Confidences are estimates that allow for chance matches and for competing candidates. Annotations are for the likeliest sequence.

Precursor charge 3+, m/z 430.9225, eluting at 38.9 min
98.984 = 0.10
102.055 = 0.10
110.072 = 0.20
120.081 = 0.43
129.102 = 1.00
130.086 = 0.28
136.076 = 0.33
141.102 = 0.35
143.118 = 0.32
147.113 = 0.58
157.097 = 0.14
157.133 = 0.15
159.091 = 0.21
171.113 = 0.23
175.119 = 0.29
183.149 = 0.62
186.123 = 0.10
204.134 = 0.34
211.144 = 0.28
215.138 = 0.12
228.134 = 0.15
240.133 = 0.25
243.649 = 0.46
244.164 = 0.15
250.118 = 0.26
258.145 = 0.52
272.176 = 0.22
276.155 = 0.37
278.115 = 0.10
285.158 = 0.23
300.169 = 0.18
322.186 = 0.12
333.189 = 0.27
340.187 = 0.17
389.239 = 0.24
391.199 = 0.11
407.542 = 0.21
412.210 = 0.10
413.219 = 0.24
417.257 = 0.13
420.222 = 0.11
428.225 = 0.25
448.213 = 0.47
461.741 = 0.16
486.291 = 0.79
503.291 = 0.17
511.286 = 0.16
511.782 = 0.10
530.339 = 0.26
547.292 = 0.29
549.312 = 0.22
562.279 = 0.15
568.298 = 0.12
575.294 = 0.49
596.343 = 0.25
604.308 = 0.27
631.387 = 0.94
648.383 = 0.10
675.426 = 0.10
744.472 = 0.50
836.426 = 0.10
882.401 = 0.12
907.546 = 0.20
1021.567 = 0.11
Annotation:
129.102  a2
631.387  y5
147.113  y1
744.472  y6
136.076  Y immonium
547.292  b5
130.086  y1-NH3
530.339  y4
596.343  y10++
907.546  y7
511.286  y8++
157.097  b2
417.257  y3
391.199  int LNY
1021.567  y8
Peptide matches:
1) VGLNYLTINRK - 70%
2) VGLNYLTLNRK - 25%
Leucine and isoleucine cannot be told apart here.

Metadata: Source species: Maribacter sp. MAR_2009_72. Sample details: strain: MAR_2009_72 (DSM 29384); material: cells; medium: HaHa_100V with 0.3 g/L casamino acids; treatment: galactose; dose: 2 g/L; time: harvest at OD600 0.25. Enzyme: trypsin. Data were collected with HCD fragmentation on Q Exactive HF.